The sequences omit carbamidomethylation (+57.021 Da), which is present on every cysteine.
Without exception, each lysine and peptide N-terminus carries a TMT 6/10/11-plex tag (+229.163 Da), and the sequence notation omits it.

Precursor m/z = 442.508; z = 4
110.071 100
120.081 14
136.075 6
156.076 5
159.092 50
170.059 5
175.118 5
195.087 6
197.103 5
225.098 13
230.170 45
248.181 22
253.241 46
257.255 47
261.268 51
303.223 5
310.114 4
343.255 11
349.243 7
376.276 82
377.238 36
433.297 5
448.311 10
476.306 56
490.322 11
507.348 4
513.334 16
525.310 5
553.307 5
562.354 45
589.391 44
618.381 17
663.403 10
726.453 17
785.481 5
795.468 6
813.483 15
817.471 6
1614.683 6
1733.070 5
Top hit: FVIHSHGPTWK
How sure: 0.99
Lower-ranked matches: none
Modified residues: only the fixed ones; Calculated monoisotopic mass: 1766.0034 Da; Bonds covered: 9 of 10; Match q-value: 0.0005; Measured neutral mass: 1766.003 Da; Residues whose order the peaks leave open: G7-P8
Fragment annotation: imm H (110.071), y_1 (376.276), b_2 (476.306), imm W (159.092), whole tag (230.170), y_2 (562.354), b_3 (589.391), b_1 (377.238), b_4 (726.453), b_5 (813.483), imm F (120.081), int HS (225.098), y_3 (663.403), a_2 (448.311), a_1 (349.243), b_5-H2O (795.468), y_5 (817.471), int HG (195.087), int HS-CO (197.103)

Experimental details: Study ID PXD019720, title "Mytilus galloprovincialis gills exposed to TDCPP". The specimen is from Mytilus galloprovincialis. Sample conditions: run type: fraction series; material: gills; mixed conditions: control, solvent control (acetone) and TDCPP 10 µg/L at 7 and 28 days; extract: high pH reversed-phase peptide fraction; fraction: fraction 8. The protease used was trypsin. The instrument in this experiment was LTQ Orbitrap Elite.